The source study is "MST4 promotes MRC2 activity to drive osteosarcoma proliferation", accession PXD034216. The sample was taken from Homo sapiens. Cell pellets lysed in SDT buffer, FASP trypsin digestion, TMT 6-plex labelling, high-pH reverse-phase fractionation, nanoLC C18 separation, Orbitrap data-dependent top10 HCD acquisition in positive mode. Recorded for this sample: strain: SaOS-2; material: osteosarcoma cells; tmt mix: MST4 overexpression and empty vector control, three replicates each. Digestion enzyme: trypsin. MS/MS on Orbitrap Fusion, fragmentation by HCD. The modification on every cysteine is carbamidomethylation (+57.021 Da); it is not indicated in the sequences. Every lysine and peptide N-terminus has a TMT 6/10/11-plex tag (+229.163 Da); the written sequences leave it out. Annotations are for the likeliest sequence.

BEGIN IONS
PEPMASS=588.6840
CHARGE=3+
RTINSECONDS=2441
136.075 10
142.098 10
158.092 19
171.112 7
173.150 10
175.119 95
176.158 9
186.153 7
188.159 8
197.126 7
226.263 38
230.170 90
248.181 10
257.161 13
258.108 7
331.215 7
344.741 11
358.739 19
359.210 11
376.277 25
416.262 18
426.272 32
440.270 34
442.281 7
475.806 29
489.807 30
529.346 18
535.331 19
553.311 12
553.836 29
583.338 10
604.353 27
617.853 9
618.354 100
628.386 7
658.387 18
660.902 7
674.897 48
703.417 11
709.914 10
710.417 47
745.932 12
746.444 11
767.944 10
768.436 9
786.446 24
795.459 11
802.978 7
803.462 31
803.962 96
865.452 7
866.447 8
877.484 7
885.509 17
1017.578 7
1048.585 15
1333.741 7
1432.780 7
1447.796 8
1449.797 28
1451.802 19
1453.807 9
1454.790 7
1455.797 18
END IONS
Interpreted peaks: 175.119 [y(1)]; 416.262 [y(4)]; 529.346 [y(5)]; 658.387 [y(6)]; 786.446 [y(7)]; 885.509 [y(8)]; 1048.585 [y(9)]; 703.417 [y(10)(2+)]; 359.210 [b(1)]; 358.739 [b(2)(2+)]; 440.270 [b(3)(2+)]; 489.807 [b(4)(2+)]; 553.836 [b(5)(2+)]; 618.354 [b(6)(2+)]; 674.897 [b(7)(2+)]; 710.417 [b(8)(2+)]; 745.932 [b(9)(2+)]; 795.459 [b(10)(2+)]; 158.092 [y(1)-NH3]; 257.161 [y(2)-NH3]; 768.436 [y(7)-H2O]; 331.215 [a(1)]; 171.112 [int AV]; 258.108 [int QE]; 136.075 [imm(Y)]; 230.170 [cleaved tag]
Best candidate: EKYVQELAAVR, probability 0.99
Mods: only the fixed ones
Formula: C74[13C]8H136N18[15N]2O22
Theoretical neutral mass: 1763.0347 Da
Error: -2.6 ppm
Matched intensity: 55%
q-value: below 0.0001